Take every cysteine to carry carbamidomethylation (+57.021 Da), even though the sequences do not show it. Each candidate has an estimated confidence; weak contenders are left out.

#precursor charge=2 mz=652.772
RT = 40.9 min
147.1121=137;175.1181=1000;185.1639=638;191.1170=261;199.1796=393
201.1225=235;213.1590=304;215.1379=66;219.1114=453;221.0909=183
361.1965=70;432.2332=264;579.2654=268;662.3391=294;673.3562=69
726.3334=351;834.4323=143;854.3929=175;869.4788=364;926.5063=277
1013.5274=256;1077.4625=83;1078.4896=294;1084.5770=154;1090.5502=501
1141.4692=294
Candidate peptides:
1. YGDDQFM[+15.9949]AWR, 0.99
Modifications: oxidation on M7
Calculated monoisotopic mass: 1303.5292 Da
Bond coverage: 8 of 9
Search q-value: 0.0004
Measured neutral mass: 1303.529 Da
Peak labels:
175.1181 → y1
221.0909 → b2
361.1965 → y2
432.2332 → y3
579.2654 → y4
662.3391 → y5-CH4SO
726.3334 → y5
854.3929 → y6
1077.4625 → y9-CH4SO
1141.4692 → y9

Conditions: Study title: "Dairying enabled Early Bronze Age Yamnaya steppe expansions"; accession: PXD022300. Conditions of this sample: organism: Homo sapiens; material: dental calculus (ancient). The peptides result from digestion with trypsin. Instrument of acquisition: Q Exactive HF.